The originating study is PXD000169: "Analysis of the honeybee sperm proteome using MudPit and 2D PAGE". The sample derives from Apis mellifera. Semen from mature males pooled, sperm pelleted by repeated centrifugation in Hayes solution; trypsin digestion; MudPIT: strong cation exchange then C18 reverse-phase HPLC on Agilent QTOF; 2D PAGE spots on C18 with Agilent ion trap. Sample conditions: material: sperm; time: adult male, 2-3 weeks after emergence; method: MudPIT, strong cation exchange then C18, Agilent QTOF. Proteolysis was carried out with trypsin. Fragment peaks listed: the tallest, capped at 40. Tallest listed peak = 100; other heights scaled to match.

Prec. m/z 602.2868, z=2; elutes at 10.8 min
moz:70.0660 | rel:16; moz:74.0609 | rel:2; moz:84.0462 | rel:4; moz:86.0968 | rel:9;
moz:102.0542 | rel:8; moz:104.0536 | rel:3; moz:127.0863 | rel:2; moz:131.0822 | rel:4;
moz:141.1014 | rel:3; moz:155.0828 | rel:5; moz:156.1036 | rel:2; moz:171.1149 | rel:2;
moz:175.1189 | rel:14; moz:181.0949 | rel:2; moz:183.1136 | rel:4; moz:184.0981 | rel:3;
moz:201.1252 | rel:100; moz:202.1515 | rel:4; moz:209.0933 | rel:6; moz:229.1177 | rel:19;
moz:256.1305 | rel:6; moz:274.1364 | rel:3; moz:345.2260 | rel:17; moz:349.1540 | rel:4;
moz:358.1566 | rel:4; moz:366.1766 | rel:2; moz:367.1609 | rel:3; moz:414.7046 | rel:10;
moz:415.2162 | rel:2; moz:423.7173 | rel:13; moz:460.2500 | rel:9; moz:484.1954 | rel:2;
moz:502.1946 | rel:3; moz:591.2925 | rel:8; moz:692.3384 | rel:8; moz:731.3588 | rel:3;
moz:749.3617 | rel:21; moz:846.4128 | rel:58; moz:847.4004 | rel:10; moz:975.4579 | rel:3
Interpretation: DLEPGTMDAVR, probability 99%
Matched intensity: 84%
Cleavage: one end was not made by the enzyme
Order taken from the database: D1-L2, A9-V10
Identified fragments:
moz:70.0660 | rel:16 | id:imm. P; moz:74.0609 | rel:2 | id:imm. T; moz:84.0462 | rel:4 | id:imm. E-H2O; moz:86.0968 | rel:9 | id:imm. L/I;
moz:102.0542 | rel:8 | id:imm. E; moz:104.0536 | rel:3 | id:imm. M; moz:127.0863 | rel:2 | id:internal PG-CO; moz:131.0822 | rel:4 | id:?;
moz:141.1014 | rel:3 | id:?; moz:155.0828 | rel:5 | id:internal PG; moz:156.1036 | rel:2 | id:?; moz:171.1149 | rel:2 | id:internal AV;
moz:175.1189 | rel:14 | id:y1+; moz:181.0949 | rel:2 | id:?; moz:183.1136 | rel:4 | id:?; moz:184.0981 | rel:3 | id:?;
moz:201.1252 | rel:100 | id:a2+; moz:202.1515 | rel:4 | id:?; moz:209.0933 | rel:6 | id:?; moz:229.1177 | rel:19 | id:b2+;
moz:256.1305 | rel:6 | id:internal PGT; moz:274.1364 | rel:3 | id:?; moz:345.2260 | rel:17 | id:y3+; moz:349.1540 | rel:4 | id:?;
moz:358.1566 | rel:4 | id:b3+; moz:366.1766 | rel:2 | id:y7-H2O++; moz:367.1609 | rel:3 | id:?; moz:414.7046 | rel:10 | id:y8-H2O++;
moz:415.2162 | rel:2 | id:?; moz:423.7173 | rel:13 | id:?; moz:460.2500 | rel:9 | id:y4+; moz:484.1954 | rel:2 | id:?;
moz:502.1946 | rel:3 | id:internal PGTMD; moz:591.2925 | rel:8 | id:y5+; moz:692.3384 | rel:8 | id:y6+; moz:731.3588 | rel:3 | id:y7-H2O+;
moz:749.3617 | rel:21 | id:y7+; moz:846.4128 | rel:58 | id:y8+; moz:847.4004 | rel:10 | id:?; moz:975.4579 | rel:3 | id:y9+